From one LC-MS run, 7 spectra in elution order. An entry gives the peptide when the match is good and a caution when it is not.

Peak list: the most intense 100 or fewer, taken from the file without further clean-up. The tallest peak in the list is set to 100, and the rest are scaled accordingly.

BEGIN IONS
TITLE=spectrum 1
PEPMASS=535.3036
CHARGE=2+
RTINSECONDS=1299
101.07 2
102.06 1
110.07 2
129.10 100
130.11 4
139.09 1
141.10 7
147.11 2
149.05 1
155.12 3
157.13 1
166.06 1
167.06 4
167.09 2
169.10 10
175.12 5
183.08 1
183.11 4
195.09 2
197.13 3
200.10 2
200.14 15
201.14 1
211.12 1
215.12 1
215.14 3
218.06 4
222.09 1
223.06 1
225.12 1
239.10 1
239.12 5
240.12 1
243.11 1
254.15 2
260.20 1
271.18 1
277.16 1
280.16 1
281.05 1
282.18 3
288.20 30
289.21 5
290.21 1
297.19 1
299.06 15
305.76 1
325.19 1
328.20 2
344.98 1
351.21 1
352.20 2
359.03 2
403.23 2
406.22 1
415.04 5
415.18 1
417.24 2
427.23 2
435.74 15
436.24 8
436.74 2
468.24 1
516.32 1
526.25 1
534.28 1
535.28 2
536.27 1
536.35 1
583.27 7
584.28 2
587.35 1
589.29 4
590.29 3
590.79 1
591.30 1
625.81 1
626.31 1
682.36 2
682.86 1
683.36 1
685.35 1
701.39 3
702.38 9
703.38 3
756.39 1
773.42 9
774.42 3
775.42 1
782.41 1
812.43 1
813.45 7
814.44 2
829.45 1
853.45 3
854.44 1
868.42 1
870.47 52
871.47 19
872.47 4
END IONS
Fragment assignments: y1 at 175.12, y2 at 288.20, y3 at 403.23, y4 at 589.29, y5 at 702.38, y6 at 773.42, y7 at 870.47, y7²⁺ at 435.74, b2 at 200.14, b3 at 297.19, y2-NH3 at 271.18, y5-NH3 at 685.35, y6-NH3 at 756.39, y7-NH3 at 853.45, y7-NH3²⁺ at 427.23, b2-NH3 at 183.11, b3-NH3 at 280.16, b4-NH3 at 351.21, b6-H2O²⁺ at 325.19, internal PA-CO at 141.10, internal PA at 169.10, internal PAL at 282.18, internal LE[Carbamidomethyl]D at 415.18, internal PALE[Carbamidomethyl] at 468.24, internal PALE[Carbamidomethyl]D at 583.27, b2 M+1 at 201.14, y2 M+1 at 289.21, y2 M+2 at 290.21, y7²⁺ M+1 at 436.24, y7²⁺ M+2 at 436.74, internal PALE[Carbamidomethyl]D M+1 at 584.28, y4 M+1 at 590.29, y4 M+2 at 591.30, y5 M+1 at 703.38, y6 M+1 at 774.42, y6 M+2 at 775.42, y7 M+1 at 871.47, y7 M+2 at 872.47
What it could be:
- AKPALE[Carbamidomethyl]DLR (medium)
- AKPALED[Carbamidomethyl]LR (very low)
Neutral mass: 1068.593 Da

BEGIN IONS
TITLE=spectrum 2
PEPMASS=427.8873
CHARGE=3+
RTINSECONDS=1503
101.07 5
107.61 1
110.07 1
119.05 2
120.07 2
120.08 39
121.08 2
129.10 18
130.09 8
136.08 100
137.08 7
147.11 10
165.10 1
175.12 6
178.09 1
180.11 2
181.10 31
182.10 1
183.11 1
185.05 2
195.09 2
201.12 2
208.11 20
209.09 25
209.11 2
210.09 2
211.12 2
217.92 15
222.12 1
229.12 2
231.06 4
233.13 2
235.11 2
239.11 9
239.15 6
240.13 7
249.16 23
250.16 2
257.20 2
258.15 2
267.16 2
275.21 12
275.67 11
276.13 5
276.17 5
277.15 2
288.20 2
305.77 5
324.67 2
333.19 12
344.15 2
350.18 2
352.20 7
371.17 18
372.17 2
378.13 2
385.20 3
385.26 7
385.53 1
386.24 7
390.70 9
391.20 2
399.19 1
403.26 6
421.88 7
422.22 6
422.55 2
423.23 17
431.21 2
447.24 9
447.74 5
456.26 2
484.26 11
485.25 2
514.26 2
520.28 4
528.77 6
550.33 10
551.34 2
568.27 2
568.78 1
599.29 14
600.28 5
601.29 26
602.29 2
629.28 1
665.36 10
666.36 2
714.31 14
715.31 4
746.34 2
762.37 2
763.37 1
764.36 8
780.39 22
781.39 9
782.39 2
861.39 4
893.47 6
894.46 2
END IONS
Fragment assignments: y1 at 147.11, y2 at 275.21, y3 at 403.26, y4 at 550.33, y4²⁺ at 275.67, y5 at 665.36, y5²⁺ at 333.19, y6 at 780.39, y6²⁺ at 390.70, y7 at 893.47, y7²⁺ at 447.24, y8²⁺ at 528.77, b9²⁺ at 568.27, y1-H2O at 129.10, y1-NH3 at 130.09, y2-H2O at 257.20, y3-H2O at 385.26, y3-NH3 at 386.24, y4-NH3²⁺ at 267.16, y5-NH3²⁺ at 324.67, y6-H2O at 762.37, b2-H2O at 208.11, b2-NH3 at 209.09, b3-H2O at 371.17, b4-H2O at 484.26, b5-H2O at 599.29, b6-H2O at 714.31, b7-H2O at 861.39, a1 at 101.07, prec-H2O³⁺ at 421.88, internal LD-CO at 201.12, internal LD at 229.12, internal DD at 231.06, internal YL-CO at 249.16, internal FQ at 276.13, internal YL at 277.15, internal DDF at 378.13, imm(F) at 120.08, imm(Y) at 136.08, imm(F) M+1 at 121.08, imm(Y) M+1 at 137.08, b2-H2O M+1 at 209.11, b2-NH3 M+1 at 210.09, internal YL-CO M+1 at 250.16, y4²⁺ M+1 at 276.17, y6²⁺ M+1 at 391.20, prec-H2O³⁺ M+1 at 422.22, prec-H2O³⁺ M+2 at 422.55, y7²⁺ M+1 at 447.74, y4 M+1 at 551.34, b9²⁺ M+1 at 568.78, y5 M+1 at 666.36, y6 M+1 at 781.39, y6 M+2 at 782.39, y7 M+1 at 894.46
What it could be:
- QPYLDDFQKK (high)
Mods: none
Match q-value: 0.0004
Neutral mass: 1280.640 Da

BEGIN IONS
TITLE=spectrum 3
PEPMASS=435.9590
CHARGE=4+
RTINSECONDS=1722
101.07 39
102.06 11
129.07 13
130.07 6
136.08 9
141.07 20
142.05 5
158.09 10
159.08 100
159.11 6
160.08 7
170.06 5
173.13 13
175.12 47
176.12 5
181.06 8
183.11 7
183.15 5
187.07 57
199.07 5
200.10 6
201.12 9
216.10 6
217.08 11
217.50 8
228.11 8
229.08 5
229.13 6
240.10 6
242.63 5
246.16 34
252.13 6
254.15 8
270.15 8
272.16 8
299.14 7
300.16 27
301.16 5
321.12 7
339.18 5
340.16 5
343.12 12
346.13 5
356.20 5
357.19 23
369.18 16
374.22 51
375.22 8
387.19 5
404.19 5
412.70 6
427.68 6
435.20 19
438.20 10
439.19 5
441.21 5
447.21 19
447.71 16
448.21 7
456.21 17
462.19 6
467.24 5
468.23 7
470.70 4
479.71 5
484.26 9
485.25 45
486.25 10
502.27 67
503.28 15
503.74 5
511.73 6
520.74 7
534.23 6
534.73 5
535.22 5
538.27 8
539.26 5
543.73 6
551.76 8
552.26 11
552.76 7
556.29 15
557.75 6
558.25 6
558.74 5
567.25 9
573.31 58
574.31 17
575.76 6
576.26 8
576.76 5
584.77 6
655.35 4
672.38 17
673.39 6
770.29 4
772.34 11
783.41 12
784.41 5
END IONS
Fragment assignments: y1 at 175.12, y2 at 246.16, y3 at 374.22, y4 at 502.27, y5 at 573.31, y6 at 672.38, y9²⁺ at 520.74, y10²⁺ at 584.77, b2 at 187.07, b3 at 300.16, b4 at 387.19, y1-NH3 at 158.09, y2-NH3 at 229.13, y3-NH3 at 357.19, y4-H2O at 484.26, y4-NH3 at 485.25, y5-NH3 at 556.29, y6-NH3 at 655.35, y7-NH3 at 783.41, y9-H2O²⁺ at 511.73, y10-H2O²⁺ at 575.76, y10-NH3²⁺ at 576.26, b4-H2O at 369.18, b5-H2O at 456.21, a2 at 159.08, a3 at 272.16, internal LS-CO at 173.13, internal LS-H2O at 183.11, internal AQ at 200.10, internal LS at 201.12, internal SQ at 216.10, imm(Q) at 101.07, a2 M+1 at 160.08, y1 M+1 at 176.12, b3 M+1 at 301.16, y3 M+1 at 375.22, y4-NH3 M+1 at 486.25, y5 M+1 at 574.31, y7-NH3 M+1 at 784.41
What it could be:
- DALSSVQESQVAQQAR with an aluminium ion in place of three protons (+23.958 Da); the site is not settled (fairly high)
Neutral mass: 1739.807 Da

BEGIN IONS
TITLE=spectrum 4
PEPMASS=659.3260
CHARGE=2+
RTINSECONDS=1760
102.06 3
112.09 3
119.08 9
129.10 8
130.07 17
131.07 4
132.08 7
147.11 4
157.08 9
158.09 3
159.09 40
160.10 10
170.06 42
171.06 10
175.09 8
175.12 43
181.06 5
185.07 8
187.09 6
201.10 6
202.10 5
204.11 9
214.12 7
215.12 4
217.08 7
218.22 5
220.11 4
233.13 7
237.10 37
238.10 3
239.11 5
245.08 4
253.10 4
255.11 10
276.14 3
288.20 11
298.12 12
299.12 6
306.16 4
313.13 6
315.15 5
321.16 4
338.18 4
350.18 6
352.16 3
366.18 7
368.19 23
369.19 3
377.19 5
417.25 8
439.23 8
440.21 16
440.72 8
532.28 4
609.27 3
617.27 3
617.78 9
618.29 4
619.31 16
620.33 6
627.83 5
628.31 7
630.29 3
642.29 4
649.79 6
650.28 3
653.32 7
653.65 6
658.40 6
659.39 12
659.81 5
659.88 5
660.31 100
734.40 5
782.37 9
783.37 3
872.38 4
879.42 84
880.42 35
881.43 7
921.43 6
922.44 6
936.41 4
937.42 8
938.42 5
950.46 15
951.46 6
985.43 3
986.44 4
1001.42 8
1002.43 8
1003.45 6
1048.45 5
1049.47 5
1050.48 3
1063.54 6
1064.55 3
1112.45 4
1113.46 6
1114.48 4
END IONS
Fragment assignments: y1 at 175.12, y2 at 288.20, y3 at 417.25, y4 at 532.28, y5 at 619.31, y6 at 782.37, y7 at 879.42, y7²⁺ at 440.21, y8 at 950.46, y9 at 1063.54, b2 at 255.11, b3 at 368.19, b4 at 439.23, y1-NH3 at 158.09, b2-H2O at 237.10, internal H[Oxidation]LA at 338.18, imm(E) at 102.06, imm(R-NH3) at 112.09, b2-H2O M+1 at 238.10, b3 M+1 at 369.19, y7²⁺ M+1 at 440.72, y6 M+1 at 783.37, y7 M+1 at 880.42, y7 M+2 at 881.43, y8 M+1 at 951.46, y9 M+1 at 1064.55
What it could be:
- TH[Oxidation]LAPYSDELR (medium)
Neutral mass: 1316.637 Da

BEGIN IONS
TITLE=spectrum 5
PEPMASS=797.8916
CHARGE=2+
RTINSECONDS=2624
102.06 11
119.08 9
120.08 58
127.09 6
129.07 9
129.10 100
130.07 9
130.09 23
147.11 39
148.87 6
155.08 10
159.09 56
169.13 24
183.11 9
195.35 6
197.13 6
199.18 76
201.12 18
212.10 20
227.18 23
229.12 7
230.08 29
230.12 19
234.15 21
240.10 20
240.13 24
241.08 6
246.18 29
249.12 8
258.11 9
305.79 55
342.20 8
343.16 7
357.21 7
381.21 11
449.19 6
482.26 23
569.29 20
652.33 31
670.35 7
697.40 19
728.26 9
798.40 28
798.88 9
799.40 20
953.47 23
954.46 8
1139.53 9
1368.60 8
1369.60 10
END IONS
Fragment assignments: y1 at 147.11, y2 at 234.15, y3 at 381.21, y4 at 482.26, y5 at 569.29, y6 at 652.33, y9 at 953.47, y10 at 1139.53, y12 at 1368.60, b2 at 227.18, b3 at 342.20, y1-H2O at 129.10, y1-NH3 at 130.09, a2 at 199.18, internal VT[Dehydrated] at 183.11, internal LD-CO at 201.12, internal LD at 229.12, internal DN at 230.08, internal TF at 249.12, internal LDN at 343.16, imm(F) at 120.08, imm(W) at 159.09, y9 M+1 at 954.46, y12 M+1 at 1369.60
What it could be:
- LLDNWDSVT[Dehydrated]STFSK (low)
- LLDNWD[Dehydrated]SVTSTFSK (very low)
- LLDNWDS[Dehydrated]VTSTFSK (very low)
Neutral mass: 1593.769 Da

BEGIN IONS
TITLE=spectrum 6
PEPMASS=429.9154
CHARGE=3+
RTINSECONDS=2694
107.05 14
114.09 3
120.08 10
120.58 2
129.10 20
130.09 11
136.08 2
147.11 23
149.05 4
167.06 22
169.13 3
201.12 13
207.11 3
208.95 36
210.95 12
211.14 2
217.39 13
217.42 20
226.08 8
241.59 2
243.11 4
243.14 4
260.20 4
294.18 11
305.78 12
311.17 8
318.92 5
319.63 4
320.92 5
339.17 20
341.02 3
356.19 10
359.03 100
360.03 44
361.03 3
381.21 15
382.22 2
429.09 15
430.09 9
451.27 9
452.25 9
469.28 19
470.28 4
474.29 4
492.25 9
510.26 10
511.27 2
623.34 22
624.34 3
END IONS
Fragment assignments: y1 at 147.11, y2 at 294.18, y3 at 381.21, y4 at 510.26, y5 at 623.34, b2 at 243.11, b3 at 356.19, b4 at 469.28, y1-H2O at 129.10, y1-NH3 at 130.09, y4-H2O at 492.25, b2-NH3 at 226.08, b3-NH3 at 339.17, b4-H2O at 451.27, b4-NH3 at 452.25, imm(F) at 120.08, y3 M+1 at 382.22, b4 M+1 at 470.28, y5 M+1 at 624.34
What it could be:
- [Carbamidomethyl]-QGLLPVLESFK (low)
Neutral mass: 1286.724 Da

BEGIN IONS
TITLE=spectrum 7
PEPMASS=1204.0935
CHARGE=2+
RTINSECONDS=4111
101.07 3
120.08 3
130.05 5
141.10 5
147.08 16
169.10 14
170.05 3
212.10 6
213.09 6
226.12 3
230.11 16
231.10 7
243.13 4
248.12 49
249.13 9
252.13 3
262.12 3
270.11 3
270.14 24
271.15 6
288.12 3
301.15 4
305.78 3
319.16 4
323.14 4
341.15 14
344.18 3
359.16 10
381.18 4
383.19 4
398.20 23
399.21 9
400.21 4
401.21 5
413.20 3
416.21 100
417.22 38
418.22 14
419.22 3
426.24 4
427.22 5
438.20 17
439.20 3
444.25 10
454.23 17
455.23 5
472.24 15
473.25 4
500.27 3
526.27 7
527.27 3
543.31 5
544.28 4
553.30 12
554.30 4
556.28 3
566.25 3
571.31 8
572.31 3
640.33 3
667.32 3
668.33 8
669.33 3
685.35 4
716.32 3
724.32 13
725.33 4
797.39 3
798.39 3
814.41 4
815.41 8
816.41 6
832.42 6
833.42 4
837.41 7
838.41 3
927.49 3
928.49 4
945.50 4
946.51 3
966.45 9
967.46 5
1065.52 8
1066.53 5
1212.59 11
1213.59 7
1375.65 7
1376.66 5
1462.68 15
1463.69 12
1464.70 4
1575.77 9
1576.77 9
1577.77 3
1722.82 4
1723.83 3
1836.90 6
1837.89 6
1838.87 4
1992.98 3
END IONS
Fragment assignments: y1 at 147.08, y2 at 248.12, y3 at 319.16, y4 at 416.21, y5 at 544.28, y9 at 966.45, y10 at 1065.52, y11 at 1212.59, y12 at 1375.65, y13 at 1462.68, y14 at 1575.77, b3 at 230.11, b4 at 359.16, b5 at 472.24, b6 at 571.31, b7 at 685.35, b8 at 832.42, y1-NH3 at 130.05, y2-NH3 at 231.10, y3-H2O at 301.15, y4-H2O at 398.20, b3-H2O at 212.10, b4-H2O at 341.15, b5-H2O at 454.23, b6-H2O at 553.30, b7-NH3 at 668.33, b8-H2O at 814.41, b9-H2O at 927.49, b9-NH3 at 928.49, a2 at 101.07, a5 at 444.25, a6 at 543.31, internal PA-CO at 141.10, internal PA at 169.10, internal QP at 226.12, internal EL at 243.13, internal PAT-H2O at 252.13, internal NF at 262.12, internal GTE-H2O at 270.11, internal PAT at 270.14, internal GTE at 288.12, internal TEL at 344.18, internal GTEL at 401.21, imm(F) at 120.08, y2 M+1 at 249.13, internal PAT M+1 at 271.15, y4-H2O M+1 at 399.21, y4-H2O M+2 at 400.21, y4 M+1 at 417.22, y4 M+2 at 418.22, y4 M+3 at 419.22, b5-H2O M+1 at 455.23, b5 M+1 at 473.25, b6-H2O M+1 at 554.30, b6 M+1 at 572.31, b7-NH3 M+1 at 669.33, b8 M+1 at 833.42, y9 M+1 at 967.46, y10 M+1 at 1066.53, y11 M+1 at 1213.59, y12 M+1 at 1376.66, y13 M+1 at 1463.69, y13 M+2 at 1464.70, y14 M+1 at 1576.77, y14 M+2 at 1577.77
What it could be:
- AGTELVNFLSYFVELGTQPATQ and a sodium ion in place of a proton (+21.982 Da), position not fixed by the fragments (fairly high)
Neutral mass: 2406.172 Da

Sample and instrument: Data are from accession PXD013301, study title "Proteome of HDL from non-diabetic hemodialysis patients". Sample origin: Homo sapiens. Experimental condition: material: HDL from plasma; clinical group: healthy control (potential kidney donor). The sample was digested using trypsin. Source instrument: Q Exactive.